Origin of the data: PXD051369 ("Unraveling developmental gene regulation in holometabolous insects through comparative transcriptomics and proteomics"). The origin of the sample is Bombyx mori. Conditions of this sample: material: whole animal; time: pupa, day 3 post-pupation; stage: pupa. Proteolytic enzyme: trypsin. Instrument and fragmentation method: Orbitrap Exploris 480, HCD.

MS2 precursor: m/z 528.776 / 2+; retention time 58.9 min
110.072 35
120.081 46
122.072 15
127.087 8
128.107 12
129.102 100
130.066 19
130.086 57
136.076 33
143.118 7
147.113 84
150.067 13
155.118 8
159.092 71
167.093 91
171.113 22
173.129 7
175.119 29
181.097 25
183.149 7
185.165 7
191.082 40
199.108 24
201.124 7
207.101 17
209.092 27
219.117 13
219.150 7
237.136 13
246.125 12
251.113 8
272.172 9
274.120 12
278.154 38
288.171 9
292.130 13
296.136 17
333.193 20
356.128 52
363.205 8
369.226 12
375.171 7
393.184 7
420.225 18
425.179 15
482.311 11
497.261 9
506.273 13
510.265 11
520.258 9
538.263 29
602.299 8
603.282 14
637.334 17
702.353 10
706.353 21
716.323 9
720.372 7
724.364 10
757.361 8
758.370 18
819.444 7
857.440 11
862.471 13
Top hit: H[Carbamidomethyl]TELVSWK
ID confidence: 75%
Other contenders: [Carbamidomethyl]-HTELVSWK (15%)
Too few site-determining ions to place the modification firmly.
Measured neutral mass: 1055.537 Da
Identified fragments (first sequence): 129.102: y1-18, 167.093: a1, 147.113: y1, 159.092: imm(W), 130.086: y1-17, 110.072: imm(H), 538.263: b4, 706.353: b6-18, 333.193: y2, 420.225: y3, 637.334: b5, 296.136: b2, 425.179: b3, 862.471: y7, 510.265: a4, 724.364: b6